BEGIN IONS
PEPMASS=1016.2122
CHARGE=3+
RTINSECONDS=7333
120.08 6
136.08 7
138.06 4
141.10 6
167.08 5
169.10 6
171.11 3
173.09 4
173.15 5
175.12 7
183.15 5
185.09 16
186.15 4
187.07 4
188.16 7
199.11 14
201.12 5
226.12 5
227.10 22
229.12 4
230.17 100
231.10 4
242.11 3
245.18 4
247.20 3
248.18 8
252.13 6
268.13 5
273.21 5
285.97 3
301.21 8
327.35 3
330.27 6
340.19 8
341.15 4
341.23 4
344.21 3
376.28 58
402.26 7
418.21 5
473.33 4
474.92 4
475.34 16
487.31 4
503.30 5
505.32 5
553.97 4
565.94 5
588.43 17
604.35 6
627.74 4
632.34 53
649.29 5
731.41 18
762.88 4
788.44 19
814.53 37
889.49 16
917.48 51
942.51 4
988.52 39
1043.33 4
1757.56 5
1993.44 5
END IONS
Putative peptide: [+229.1629]-ATTEVGEAPATTTEAETTELPEIVK[+229.1629]
Probability correct: 99%
Not ruled out: nothing close
PTMs: a TMT 6/10/11-plex tag on the N-terminus and a TMT 6/10/11-plex tag on K25 | Formula: C126[13C]8H222N28[15N]2O49 | Monoisotopic mass: 3045.6011 Da | Precursor mass error: +4.5 ppm | Explained intensity: 74% | Precursor neutral mass: 3045.615 Da | Order not fixed by the main ion series: P9-L20, P21-E22
Annotated peaks: {"AP-28 internal": 141.10, "AP internal": 169.10, "AT internal": 173.09, "GE internal": 187.07, "PE-28 internal": 199.11, "EV-28 internal": 201.12, "PE internal": 227.10, "EV internal": 229.12, "intact tag": 230.17, "TE internal": 231.10, "a1": 273.21, "b1": 301.21, "ELP internal": 340.19, "y1": 376.28, "b2": 402.26, "y2": 475.34, "b3": 503.30, "y3": 588.43, "a4": 604.35, "b4": 632.34, "b5": 731.41, "b6": 788.44, "y5": 814.53, "a7": 889.49, "b7": 917.48, "b8": 988.52}

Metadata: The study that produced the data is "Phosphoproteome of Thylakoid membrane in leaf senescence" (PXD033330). Sample species: Arabidopsis thaliana. Thylakoid membrane proteins digested, TMT 6-plex labelled, mid-pH RPLC fractionated (24 concatenated fractions, 12 combined for Fe3+-NTA IMAC phosphopeptide enrichment); nanoLC (100 cm C18, 240 min gradient) Q Exactive HCD data-dependent acquisition. Sample conditions: material: leaf thylakoid membrane; extract: phosphopeptides (Fe3+-NTA IMAC enrichment); fraction: 03. The peptides result from digestion with trypsin. Spectrometer: Q Exactive.